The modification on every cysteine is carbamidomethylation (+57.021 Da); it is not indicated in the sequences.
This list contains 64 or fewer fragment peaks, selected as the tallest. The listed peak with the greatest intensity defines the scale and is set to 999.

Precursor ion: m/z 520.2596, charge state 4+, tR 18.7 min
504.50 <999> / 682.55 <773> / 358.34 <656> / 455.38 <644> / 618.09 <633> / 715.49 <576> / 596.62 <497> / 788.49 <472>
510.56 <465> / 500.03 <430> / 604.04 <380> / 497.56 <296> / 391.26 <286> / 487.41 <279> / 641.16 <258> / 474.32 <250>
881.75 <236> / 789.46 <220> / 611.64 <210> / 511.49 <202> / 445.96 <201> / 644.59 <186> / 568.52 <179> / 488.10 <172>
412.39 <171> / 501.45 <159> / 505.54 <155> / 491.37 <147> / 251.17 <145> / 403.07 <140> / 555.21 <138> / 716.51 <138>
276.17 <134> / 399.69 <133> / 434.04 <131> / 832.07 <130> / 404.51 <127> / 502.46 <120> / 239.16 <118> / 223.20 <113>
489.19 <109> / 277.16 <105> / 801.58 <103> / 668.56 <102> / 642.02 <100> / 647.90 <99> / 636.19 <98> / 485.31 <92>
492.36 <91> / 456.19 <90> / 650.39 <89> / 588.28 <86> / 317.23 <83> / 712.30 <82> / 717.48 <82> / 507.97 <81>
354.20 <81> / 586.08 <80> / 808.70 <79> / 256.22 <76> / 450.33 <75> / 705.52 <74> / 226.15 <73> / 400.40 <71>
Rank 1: M(ox)VERHEIEGHEPMAVVAK
Posterior probability: 99%
Close rivals: none found
Mods: oxidation on M1
Molecular formula: C88H144N26O28S2
Error: +0.4 ppm
Share of listed intensity explained: 34%
Species: Bacillus subtilis
Observed mass: 2077.009 Da
Order not shown by the fragments: M1-H5, I7-G9, P12-M13, V16-K18
Fragment matches:
504.50 <999> ? / 682.55 <773> b11^2 / 358.34 <656> y7^2 or b3-H2O / 455.38 <644> b11^3 / 618.09 <633> b10^2 / 715.49 <576> y7 / 596.62 <497> ? / 788.49 <472> ?
510.56 <465> ? / 500.03 <430> ? / 604.04 <380> ? / 497.56 <296> ? / 391.26 <286> ? / 487.41 <279> y5 / 641.16 <258> y12^2 / 474.32 <250> ?
881.75 <236> b15^2 / 789.46 <220> ? / 611.64 <210> ? / 511.49 <202> ? / 445.96 <201> ? / 644.59 <186> ? / 568.52 <179> ? / 488.10 <172> ?
412.39 <171> ? / 501.45 <159> ? / 505.54 <155> ? / 491.37 <147> y9^2 / 251.17 <145> ? / 403.07 <140> ? / 555.21 <138> ? / 716.51 <138> y7 13C
276.17 <134> ? / 399.69 <133> b6^2 / 434.04 <131> ? / 832.07 <130> b14^2 / 404.51 <127> ? / 502.46 <120> ? / 239.16 <118> ? / 223.20 <113> ?
489.19 <109> ? / 277.16 <105> ? / 801.58 <103> ? / 668.56 <102> ? / 642.02 <100> ? / 647.90 <99> ? / 636.19 <98> ? / 485.31 <92> ?
492.36 <91> ? / 456.19 <90> ? / 650.39 <89> ? / 588.28 <86> ? / 317.23 <83> y3 / 712.30 <82> ? / 717.48 <82> ? / 507.97 <81> ?
354.20 <81> ? / 586.08 <80> ? / 808.70 <79> ? / 256.22 <76> ? / 450.33 <75> ? / 705.52 <74> y13^2 / 226.15 <73> ? / 400.40 <71> ?

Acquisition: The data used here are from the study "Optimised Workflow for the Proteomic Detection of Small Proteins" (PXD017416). Sample from Bacillus subtilis subsp. subtilis str. 168. The sample: strain: 168 trp+; material: cells (intracellular proteins); extract: Lys-C digest; method: LTQ Orbitrap Elite, CID. The spectra were recorded with CID fragmentation. Low-resolution MS/MS; allow 0.5 m/z on fragment masses.